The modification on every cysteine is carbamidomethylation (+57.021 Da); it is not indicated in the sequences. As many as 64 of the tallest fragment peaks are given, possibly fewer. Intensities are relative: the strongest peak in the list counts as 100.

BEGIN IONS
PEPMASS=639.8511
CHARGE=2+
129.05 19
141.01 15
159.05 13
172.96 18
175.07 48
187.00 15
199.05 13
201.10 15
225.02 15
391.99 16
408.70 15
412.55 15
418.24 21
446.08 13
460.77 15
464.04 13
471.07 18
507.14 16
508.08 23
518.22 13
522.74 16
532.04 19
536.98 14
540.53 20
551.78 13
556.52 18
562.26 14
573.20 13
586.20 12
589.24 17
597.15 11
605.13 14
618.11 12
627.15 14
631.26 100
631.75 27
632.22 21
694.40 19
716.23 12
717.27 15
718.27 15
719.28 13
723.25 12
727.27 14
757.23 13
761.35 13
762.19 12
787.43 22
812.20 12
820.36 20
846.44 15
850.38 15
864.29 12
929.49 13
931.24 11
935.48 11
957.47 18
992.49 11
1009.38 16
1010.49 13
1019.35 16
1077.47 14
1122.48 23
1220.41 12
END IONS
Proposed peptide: RLYEQAPVFR [high, 99%]
Monoisotopic mass: 1277.6881 Da
Precursor mass error: -0.3 ppm
Bonds covered: 8 of 9
From protein: Beta-ketoacyl synthase (Tery_3822, Q10Y08)
Residues: 582-591
Organism: Trichodesmium erythraeum
Measured neutral mass: 1277.688 Da
Residues whose order the peaks leave open: P7-V8
Labelled peaks:
ion	m/z
y1	175.07
y4	518.22
y5	589.24
y6	717.27
y7	846.44
y8	1009.38
y9	1122.48
b4	562.26
b6	761.35
b8	957.47
a1	129.05
y8 M+1	1010.49

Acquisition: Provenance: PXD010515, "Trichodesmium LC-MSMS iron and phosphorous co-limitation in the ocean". The sample material stems from Trichodesmium erythraeum IMS101. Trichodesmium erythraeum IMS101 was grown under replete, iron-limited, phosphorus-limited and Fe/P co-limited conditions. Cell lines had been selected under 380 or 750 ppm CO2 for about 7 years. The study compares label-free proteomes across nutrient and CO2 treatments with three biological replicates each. Conditions of this sample: strain: IMS101. The sample was digested using trypsin. Spectra from Orbitrap Fusion. Fragments were measured at unit resolution, so match them within 0.5 m/z.